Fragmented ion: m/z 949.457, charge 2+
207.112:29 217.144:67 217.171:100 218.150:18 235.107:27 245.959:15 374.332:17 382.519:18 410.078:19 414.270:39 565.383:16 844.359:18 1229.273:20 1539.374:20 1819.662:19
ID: AYVEIEYEQETEPVAK, probability 0.60
Neutral mass: 1896.899 Da
Peak labels:
207.112,a2
218.150,y2
235.107,b2
414.270,y4

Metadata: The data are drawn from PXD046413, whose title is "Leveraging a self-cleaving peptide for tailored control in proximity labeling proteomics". Organism: Homo sapiens. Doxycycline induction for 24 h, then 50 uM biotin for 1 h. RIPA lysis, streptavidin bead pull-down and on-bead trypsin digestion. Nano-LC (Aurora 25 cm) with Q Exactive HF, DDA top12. Sample details: material: cells; extract: streptavidin pull-down of biotinylated proteins. Enzyme used for proteolysis: trypsin. The measurements were made on Q Exactive HF. Fragment m/z values are singly charged equivalents where a charge could be assigned, and as recorded otherwise.